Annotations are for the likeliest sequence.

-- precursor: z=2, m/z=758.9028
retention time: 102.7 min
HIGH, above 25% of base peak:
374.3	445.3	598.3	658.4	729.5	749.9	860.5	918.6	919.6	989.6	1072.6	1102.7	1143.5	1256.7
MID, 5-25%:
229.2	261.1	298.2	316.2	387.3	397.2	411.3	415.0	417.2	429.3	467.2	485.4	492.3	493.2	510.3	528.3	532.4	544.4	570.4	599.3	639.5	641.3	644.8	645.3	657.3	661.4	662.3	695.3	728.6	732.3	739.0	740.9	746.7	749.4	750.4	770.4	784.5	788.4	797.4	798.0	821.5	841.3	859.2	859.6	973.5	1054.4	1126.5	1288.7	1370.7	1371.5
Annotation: 261.1: y2; 374.3: y3; 445.3: y4; 544.4: y5; 658.4: y6; 729.5: y7; 860.5: y8; 989.6: y9; 1102.7: y10; 1288.7: y12; 645.3: y12 2+; 229.2: b2; 316.2: b3; 528.3: b5; 657.3: b6; 788.4: b7; 859.6: b8; 973.5: b9; 1072.6: b10; 1143.5: b11; 1256.7: b12; 1370.7: b13; 641.3: y6-NH3; 298.2: b3-H2O; 397.2: b4-H2O; 510.3: b5-H2O; 639.5: b6-H2O; 770.4: b7-H2O; 841.3: b8-H2O; 387.3: a4; 749.9: precursor-H2O 2+
Candidate: VESVLEMANVALNK (99%)
PTMs: none | Calculated monoisotopic mass: 1515.7967 Da | Mass error: -3.7 ppm | Explained intensity: 63% | Bonds covered: 12 of 13 | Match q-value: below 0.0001 | Protein's organism: Prymnesium parvum | Neutral mass: 1515.791 Da | Order taken from the database: V1-E2

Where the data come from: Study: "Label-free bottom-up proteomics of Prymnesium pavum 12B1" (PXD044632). Species of origin: Prymnesium parvum. Conditions of this sample: strain: 12B1; material: lyophilized cell pellet; extract: tryptic peptides (urea/SDS lysate). Enzyme: trypsin. Note that the data were acquired on Orbitrap Fusion with CID fragmentation. Fragment tolerance: 0.5 m/z.